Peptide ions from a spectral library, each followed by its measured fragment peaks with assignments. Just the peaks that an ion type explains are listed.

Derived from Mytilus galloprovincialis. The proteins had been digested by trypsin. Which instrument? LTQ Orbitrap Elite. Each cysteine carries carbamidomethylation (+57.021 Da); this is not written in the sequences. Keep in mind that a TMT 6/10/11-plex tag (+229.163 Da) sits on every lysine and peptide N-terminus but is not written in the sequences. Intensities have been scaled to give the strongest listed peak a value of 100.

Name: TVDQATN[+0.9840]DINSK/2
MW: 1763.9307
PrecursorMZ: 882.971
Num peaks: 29
101.070 2 imm Q
230.169 100 intact tag
303.222 21 a(1)
331.217 43 b(1)
332.106 4 internal TN[+0.9840]D
343.160 4 internal VDQ
358.265 2 y(1)-H2O
376.275 21 y(1)
402.290 9 a(2)
403.146 2 internal ATN[+0.9840]D
430.284 13 b(2)
463.306 23 y(2)
545.311 75 b(3)
560.318 4 y(3)-NH3
577.349 22 y(3)
645.375 12 a(4)
673.369 30 b(4)
690.432 22 y(4)
716.410 9 a(5)
744.407 13 b(5)
788.427 2 y(5)-NH3
805.460 25 y(5)
845.453 8 b(6)
920.485 10 y(6)
960.481 11 b(7)
1021.531 11 y(7)
1075.510 17 b(8)
1203.590 5 y(9)-NH3
1764.920 8 precursor
Posterior probability: 99%

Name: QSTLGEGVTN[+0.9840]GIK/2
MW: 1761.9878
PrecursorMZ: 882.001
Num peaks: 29
230.170 100 intact tag
244.092 2 internal GEG
286.139 2 internal EGV
330.233 25 a(1)
358.228 31 b(1)
359.192 3 internal STLG
376.275 32 y(1)
417.265 5 a(2)
489.359 6 y(2)
518.313 11 a(3)
528.297 6 b(3)-H2O
528.367 2 y(3)-H2O
546.308 28 b(3)
546.380 92 y(3)
631.396 12 a(4)
641.377 3 b(4)-H2O
644.374 3 y(4)-NH3
659.391 18 b(4)
661.408 21 y(4)
716.415 12 b(5)
762.454 14 y(5)
817.456 12 a(6)
845.453 20 b(6)
902.477 20 b(7)
918.542 10 y(7)
973.548 8 a(8)
1001.544 6 b(8)
1217.609 16 b(10)
1387.720 2 b(12)
Posterior probability: 99%